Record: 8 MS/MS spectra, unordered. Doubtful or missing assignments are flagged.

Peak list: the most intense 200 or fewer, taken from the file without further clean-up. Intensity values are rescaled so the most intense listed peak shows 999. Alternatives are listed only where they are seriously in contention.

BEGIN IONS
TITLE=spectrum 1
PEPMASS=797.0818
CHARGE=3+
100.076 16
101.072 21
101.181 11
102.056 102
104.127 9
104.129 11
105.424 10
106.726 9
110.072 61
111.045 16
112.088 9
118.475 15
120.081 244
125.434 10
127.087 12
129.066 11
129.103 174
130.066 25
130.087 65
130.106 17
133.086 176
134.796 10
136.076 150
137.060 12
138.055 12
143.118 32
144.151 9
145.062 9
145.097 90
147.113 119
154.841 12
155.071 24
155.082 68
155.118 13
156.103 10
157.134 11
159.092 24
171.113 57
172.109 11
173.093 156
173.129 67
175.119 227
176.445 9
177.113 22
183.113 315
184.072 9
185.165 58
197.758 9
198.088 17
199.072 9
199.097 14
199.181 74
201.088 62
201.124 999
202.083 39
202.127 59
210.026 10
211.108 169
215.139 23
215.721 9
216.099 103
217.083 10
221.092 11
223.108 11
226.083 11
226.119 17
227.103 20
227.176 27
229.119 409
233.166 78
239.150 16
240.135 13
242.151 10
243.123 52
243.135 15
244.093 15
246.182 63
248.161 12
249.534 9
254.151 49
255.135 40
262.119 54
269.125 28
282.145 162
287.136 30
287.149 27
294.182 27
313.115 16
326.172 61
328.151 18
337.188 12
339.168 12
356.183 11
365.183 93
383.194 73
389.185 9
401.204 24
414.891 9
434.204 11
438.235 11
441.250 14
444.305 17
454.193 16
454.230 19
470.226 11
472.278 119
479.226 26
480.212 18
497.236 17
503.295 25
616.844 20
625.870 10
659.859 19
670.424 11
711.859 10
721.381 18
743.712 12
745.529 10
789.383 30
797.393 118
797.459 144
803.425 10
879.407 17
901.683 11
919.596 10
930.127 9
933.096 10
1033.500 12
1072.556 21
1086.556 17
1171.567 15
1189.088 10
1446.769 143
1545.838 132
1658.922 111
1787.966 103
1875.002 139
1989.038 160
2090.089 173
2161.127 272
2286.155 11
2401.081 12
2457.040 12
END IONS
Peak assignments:
y1: 175.119
y3: 444.305
y11^2: 659.859
y12: 1446.769
y13: 1545.838
y14: 1658.922
y15: 1787.966
y16: 1875.002
y17: 1989.038
y18: 2090.089
y19: 2161.127
b2: 229.119
b4: 401.204
y19-NH3^2: 1072.556
b2-H2O: 211.108
b3-H2O: 282.145
b4-H2O: 383.194
b5-H2O: 497.236
a1: 102.056
a2: 201.124
internal-VA-CO: 143.118
internal-SG: 145.062
internal-AT-CO: 145.097
internal-AT-H2O: 155.082
internal-VA: 171.113
internal-AT: 173.093
internal-NS-H2O: 184.072
internal-TN-H2O: 198.088
internal-SE-H2O: 199.072
internal-NS: 202.083
internal-EL-CO: 215.139
internal-TN: 216.099
internal-SE: 217.083
internal-EL: 243.135
internal-ATN-H2O: 269.125
internal-ATN: 287.136
imm(Q): 101.072
imm(R-NH3): 112.088
a2 13C: 202.127
Rank 1: EVATNSELVQSGK[Carbamidomethyl]SEISELRR
Estimated confidence: 30%
Could also be: EVATNSELVQSGKSE[Carbamidomethyl]ISELRR (confidence 20%); EVATNSELVQSGKSEISE[Carbamidomethyl]LRR (confidence 20%)
Too few site-determining ions to place the modification firmly.
Measured neutral mass: 2388.224 Da

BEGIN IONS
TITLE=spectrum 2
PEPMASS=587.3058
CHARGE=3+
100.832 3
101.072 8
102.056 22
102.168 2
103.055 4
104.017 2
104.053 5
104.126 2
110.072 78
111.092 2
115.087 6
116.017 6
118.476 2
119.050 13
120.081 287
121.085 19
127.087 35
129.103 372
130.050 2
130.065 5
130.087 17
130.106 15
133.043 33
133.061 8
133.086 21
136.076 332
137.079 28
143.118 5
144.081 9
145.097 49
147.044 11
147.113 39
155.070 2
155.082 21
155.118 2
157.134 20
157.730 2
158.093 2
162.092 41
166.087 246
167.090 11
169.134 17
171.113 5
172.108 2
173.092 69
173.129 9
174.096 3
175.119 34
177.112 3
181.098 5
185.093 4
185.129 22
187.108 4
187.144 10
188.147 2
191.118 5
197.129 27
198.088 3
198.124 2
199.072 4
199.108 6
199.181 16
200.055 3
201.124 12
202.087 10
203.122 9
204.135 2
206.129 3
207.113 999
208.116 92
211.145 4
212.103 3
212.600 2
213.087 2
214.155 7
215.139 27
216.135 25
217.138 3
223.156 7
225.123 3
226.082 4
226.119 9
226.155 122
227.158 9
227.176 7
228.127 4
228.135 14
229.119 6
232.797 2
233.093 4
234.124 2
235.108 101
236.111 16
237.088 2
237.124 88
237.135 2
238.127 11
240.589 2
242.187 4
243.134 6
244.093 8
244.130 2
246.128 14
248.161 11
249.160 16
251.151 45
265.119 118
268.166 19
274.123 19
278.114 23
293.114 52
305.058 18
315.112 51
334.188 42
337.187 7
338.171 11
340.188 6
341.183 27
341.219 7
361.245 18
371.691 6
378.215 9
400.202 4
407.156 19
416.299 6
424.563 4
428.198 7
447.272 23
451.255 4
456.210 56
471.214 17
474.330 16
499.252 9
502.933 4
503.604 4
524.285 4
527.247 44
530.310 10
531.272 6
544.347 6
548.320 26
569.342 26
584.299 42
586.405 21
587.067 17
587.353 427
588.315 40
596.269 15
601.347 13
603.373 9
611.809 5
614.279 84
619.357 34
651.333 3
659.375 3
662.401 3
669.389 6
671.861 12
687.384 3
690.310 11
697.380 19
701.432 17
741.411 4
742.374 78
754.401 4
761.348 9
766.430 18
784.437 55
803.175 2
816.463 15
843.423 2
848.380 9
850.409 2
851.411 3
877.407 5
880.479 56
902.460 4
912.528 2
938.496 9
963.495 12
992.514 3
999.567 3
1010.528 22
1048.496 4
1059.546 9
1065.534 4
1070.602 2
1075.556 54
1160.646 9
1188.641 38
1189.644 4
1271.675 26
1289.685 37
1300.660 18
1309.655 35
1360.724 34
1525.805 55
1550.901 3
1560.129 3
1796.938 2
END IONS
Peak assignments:
y1: 166.087
y2: 237.124
y3: 338.171
y4: 451.255
y6: 687.384
y7: 784.437
y8: 912.528
y9: 999.567
y10: 1070.602
y12: 1300.660
y14: 1525.805
b2: 235.108
b6: 690.310
b7: 761.348
b8: 848.380
b12: 1309.655
y7-H2O: 766.430
y14-H2O^2: 754.401
a2: 207.113
internal-TA-CO: 145.097
internal-TA-H2O: 155.082
internal-PV-CO: 169.134
internal-TA: 173.092
internal-LT-CO: 187.144
internal-PV: 197.129
internal-SK-H2O: 198.124
internal-LT: 215.139
internal-SK: 216.135
internal-HL-CO: 223.156
internal-PK: 226.155
internal-VH: 237.135
internal-KD: 244.130
internal-HL: 251.151
internal-PVH: 334.188
internal-PKD: 341.183
internal-PVHL: 447.272
internal-PKDD: 456.210
internal-PKDDA: 527.247
internal-PVHLT: 548.320
internal-PKDDAS: 614.279
internal-PVHLTA: 619.357
imm(H): 110.072
imm(F): 120.081
imm(F) 13C: 121.085
y1 13C: 167.090
internal-TA 13C: 174.096
internal-LT-CO 13C: 188.147
a2 13C: 208.116
internal-SK 13C: 217.138
internal-PK 13C: 227.158
b2 13C: 236.111
y2 13C: 238.127
Rank 1: SFPKDDASKPVHLTAF
Estimated confidence: 99%
Could also be: n/a
Molecular formula: C81H122N20O24
Calculated mass: 1758.8941 Da
Matched intensity: 50%
Source protein: Large ribosomal subunit protein uL3 (Rpl3, P27659)
Organism: Mus musculus
Measured neutral mass: 1758.896 Da

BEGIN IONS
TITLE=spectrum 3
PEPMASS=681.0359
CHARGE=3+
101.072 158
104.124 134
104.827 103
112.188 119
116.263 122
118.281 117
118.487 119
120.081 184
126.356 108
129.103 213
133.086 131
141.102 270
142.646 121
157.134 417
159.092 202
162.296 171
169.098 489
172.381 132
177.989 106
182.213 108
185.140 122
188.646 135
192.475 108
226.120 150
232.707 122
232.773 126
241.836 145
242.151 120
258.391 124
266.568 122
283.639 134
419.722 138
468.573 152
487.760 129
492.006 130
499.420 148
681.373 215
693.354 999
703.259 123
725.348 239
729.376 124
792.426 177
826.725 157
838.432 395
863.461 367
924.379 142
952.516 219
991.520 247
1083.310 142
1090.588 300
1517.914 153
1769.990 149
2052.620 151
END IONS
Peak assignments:
y6: 693.354
y7: 792.426
y8: 863.461
y9: 991.520
y10: 1090.588
b2: 169.098
b3: 226.120
b8: 725.348
b9: 838.432
a2: 141.102
imm(Q): 101.072
Rank 1: PAGPSVSELIVQAVSSSKER
Estimated confidence: 90%
Could also be: n/a
Molecular formula: C87H149N25O31
Calculated mass: 2040.0851 Da
Matched intensity: 38%
Source protein: Histone H1.1 (H1-1, P43275)
Organism: Mus musculus
Measured neutral mass: 2040.086 Da

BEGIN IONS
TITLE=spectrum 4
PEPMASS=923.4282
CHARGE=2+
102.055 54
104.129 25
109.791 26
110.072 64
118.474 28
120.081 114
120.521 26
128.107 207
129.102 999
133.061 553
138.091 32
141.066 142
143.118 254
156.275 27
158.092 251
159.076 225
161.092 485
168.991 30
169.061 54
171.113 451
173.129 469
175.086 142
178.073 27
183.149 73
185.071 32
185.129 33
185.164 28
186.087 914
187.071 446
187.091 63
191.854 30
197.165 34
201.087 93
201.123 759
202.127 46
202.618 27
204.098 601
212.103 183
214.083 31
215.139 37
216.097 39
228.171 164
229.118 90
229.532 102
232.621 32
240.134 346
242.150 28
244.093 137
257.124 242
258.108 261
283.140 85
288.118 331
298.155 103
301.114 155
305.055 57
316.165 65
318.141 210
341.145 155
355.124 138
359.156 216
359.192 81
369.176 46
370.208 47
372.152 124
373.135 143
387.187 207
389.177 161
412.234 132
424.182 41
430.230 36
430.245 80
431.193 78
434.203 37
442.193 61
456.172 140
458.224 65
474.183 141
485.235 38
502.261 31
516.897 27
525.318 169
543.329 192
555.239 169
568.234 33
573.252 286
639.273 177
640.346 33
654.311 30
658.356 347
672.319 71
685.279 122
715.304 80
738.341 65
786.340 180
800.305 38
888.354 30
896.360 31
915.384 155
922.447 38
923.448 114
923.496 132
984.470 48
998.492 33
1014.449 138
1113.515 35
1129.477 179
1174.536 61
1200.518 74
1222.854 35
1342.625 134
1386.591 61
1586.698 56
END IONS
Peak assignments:
y2: 161.092
y11: 1174.536
b2: 201.123
b4: 387.187
b5: 458.224
b6: 573.252
b7: 672.319
b15: 1586.698
y3-H2O: 242.150
b3-H2O: 240.134
b4-H2O: 369.176
b6-H2O: 555.239
b7-H2O: 654.311
a2: 173.129
a4: 359.192
a5: 430.230
internal-GEA: 258.108
internal-TGE: 288.118
internal-TGEA: 359.156
internal-GEAD: 373.135
imm(E): 102.055
imm(H): 110.072
imm(F): 120.081
b2 13C: 202.127
Rank 1: VTGEADVEFATHEEAVAA
Estimated confidence: 85%
Could also be: n/a
Molecular formula: C79H120N20O31
Calculated mass: 1844.8428 Da
Matched intensity: 27%
Source protein: Heterogeneous nuclear ribonucleoprotein F (Hnrnpf, Q9Z2X1)
Organism: Mus musculus
Measured neutral mass: 1844.842 Da

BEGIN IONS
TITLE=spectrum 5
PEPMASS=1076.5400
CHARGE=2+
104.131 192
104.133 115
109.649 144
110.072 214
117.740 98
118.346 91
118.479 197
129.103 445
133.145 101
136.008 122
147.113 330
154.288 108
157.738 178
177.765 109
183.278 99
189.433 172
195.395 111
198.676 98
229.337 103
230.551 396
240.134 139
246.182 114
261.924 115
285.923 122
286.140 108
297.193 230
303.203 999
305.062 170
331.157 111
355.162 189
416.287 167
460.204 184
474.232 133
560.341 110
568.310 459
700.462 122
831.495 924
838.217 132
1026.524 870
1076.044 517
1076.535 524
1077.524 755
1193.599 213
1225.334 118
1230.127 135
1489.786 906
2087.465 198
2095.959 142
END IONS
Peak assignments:
y1: 147.113
y2: 246.182
y3: 303.203
y4: 416.287
y6: 560.341
y13: 1193.599
y16: 1489.786
b3: 286.140
b5: 460.204
y1-H2O: 129.103
b4-H2O: 355.162
precursor^2: 1076.044
internal-PAK: 297.193
Rank 1: EGVSSTTPAKDSSSSGLGSIGVK at M+1
Estimated confidence: 90%
Could also be: n/a
Molecular formula: C88H151N25O37
Calculated mass: 2150.0703 Da
Matched intensity: 37%
Source protein: Splicing factor, arginine/serine-rich 19 (Scaf1, Q5U4C3)
Organism: Mus musculus
Measured neutral mass: 2151.065 Da (M+1 peak)

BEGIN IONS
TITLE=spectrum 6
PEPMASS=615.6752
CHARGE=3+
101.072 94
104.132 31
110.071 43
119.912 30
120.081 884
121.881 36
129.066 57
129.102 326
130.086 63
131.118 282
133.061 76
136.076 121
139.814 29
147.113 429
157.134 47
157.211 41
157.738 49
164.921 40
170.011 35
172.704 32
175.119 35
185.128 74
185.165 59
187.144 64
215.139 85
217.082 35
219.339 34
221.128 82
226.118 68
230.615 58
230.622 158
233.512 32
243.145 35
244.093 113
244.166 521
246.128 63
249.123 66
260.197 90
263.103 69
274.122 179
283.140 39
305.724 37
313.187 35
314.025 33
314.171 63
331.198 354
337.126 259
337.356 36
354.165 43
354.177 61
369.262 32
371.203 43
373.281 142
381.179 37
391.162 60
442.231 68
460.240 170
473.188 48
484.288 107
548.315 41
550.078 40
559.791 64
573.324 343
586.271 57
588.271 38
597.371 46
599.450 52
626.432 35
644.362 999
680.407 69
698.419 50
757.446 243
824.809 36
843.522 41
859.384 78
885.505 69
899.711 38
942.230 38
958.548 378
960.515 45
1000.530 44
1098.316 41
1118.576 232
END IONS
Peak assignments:
y1: 147.113
y2: 244.166
y3: 331.198
y4: 460.240
y4^2: 230.622
y5: 573.324
y6: 644.362
y7: 757.446
y8: 885.505
y9: 1000.530
b2: 129.066
b4: 371.203
b5: 484.288
b6: 597.371
b7: 698.419
b9: 960.515
y1-H2O: 129.102
y1-NH3: 130.086
y3-H2O: 313.187
y3-NH3: 314.171
y4-H2O: 442.231
b4-NH3: 354.177
b7-H2O: 680.407
a2: 101.072
internal-LA-CO: 157.134
internal-LA: 185.128
internal-LT-CO: 187.144
internal-LT: 215.139
internal-ES: 217.082
internal-TF-CO: 221.128
internal-GK[Carbamidomethyl]: 243.145
internal-DQ: 244.093
internal-TF: 249.123
internal-FD: 263.103
internal-FDQ: 391.162
imm(F): 120.081
Rank 1: AGGK[Carbamidomethyl]ILTFDQLALESPK
Estimated confidence: 50%
Could also be: [Carbamidomethyl]-AGGKILTFDQLALESPK (confidence 20%)
Too few site-determining ions to place the modification firmly.
Measured neutral mass: 1844.004 Da

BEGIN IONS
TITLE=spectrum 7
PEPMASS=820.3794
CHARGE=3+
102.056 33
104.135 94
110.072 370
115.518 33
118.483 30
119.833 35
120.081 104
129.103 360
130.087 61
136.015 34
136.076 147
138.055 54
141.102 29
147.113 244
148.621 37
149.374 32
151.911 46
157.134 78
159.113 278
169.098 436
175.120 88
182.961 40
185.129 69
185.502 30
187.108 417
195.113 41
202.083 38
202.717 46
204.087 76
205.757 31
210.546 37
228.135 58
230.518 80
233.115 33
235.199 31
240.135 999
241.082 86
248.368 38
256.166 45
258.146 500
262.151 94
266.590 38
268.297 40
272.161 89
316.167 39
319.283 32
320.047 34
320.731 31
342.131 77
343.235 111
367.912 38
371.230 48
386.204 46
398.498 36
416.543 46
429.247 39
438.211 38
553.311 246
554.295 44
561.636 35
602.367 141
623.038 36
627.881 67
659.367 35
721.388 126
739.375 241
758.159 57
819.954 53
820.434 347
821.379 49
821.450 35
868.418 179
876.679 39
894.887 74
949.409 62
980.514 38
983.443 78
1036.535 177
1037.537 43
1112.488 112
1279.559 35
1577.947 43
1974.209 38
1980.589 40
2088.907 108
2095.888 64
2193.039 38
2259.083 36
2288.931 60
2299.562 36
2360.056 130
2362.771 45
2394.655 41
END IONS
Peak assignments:
y1: 147.113
y4: 553.311
y6: 739.375
y7: 868.418
y8: 983.443
y9: 1112.488
y14^2: 894.887
y17: 2088.907
y20: 2360.056
b2: 187.108
b3: 258.146
b4: 371.230
y1-H2O: 129.103
y1-NH3: 130.087
b2-H2O: 169.098
b3-H2O: 240.135
b6-H2O: 554.295
a2: 159.113
a4: 343.235
internal-AL-CO: 157.134
internal-AL: 185.129
internal-NS: 202.083
internal-LN: 228.135
internal-SAL: 272.161
internal-SALN: 386.204
internal-NSVH: 438.211
imm(E): 102.056
imm(H): 110.072
imm(Y): 136.076
Rank 1: VSALNSVHC[Carbamidomethyl]E[Methyl]HVEDEGESRYK
Estimated confidence: 80%
Could also be: n/a
Measured neutral mass: 2458.116 Da

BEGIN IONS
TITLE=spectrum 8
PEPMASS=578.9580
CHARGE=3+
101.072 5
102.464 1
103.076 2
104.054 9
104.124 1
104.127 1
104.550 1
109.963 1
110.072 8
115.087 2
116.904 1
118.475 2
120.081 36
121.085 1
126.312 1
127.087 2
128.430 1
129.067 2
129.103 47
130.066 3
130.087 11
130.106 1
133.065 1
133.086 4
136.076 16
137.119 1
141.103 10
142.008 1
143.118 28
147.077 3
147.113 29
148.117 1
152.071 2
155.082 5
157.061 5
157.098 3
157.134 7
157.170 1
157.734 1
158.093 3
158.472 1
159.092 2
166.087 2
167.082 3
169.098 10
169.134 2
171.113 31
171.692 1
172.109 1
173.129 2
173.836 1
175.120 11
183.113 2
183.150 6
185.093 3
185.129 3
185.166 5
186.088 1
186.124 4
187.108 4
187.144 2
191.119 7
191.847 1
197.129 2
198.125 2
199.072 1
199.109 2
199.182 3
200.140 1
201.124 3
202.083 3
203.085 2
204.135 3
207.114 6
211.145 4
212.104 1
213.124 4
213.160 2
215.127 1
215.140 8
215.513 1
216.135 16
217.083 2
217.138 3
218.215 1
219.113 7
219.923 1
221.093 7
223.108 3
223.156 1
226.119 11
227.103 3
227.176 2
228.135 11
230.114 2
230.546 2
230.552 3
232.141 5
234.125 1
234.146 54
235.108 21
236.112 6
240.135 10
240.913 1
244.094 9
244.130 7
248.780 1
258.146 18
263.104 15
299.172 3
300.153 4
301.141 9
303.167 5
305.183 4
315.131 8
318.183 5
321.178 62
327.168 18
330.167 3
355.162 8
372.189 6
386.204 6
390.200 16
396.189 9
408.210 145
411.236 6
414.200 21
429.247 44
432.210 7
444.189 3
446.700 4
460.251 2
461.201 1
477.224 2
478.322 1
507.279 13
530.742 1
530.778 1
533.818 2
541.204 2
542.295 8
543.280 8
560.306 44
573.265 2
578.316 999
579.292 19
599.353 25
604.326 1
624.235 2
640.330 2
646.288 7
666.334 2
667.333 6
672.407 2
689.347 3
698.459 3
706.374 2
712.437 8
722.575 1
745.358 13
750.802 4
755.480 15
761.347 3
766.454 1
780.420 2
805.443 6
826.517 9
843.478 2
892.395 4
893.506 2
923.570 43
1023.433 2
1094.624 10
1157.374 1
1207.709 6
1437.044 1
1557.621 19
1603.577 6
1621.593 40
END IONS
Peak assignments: none
Rank 1: unidentified
Measured neutral mass: 1733.852 Da

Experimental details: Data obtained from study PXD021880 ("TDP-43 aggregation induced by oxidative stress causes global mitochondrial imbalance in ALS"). In terms of species, the sample is from Mus musculus. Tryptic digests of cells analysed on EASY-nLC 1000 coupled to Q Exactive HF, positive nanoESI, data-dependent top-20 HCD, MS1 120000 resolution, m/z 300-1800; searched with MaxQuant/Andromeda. Proteolysis was carried out with trypsin. The instrument in this experiment was Q Exactive HF. Multiply charged fragments may be listed at their singly charged m/z, since the data were charge-deconvoluted.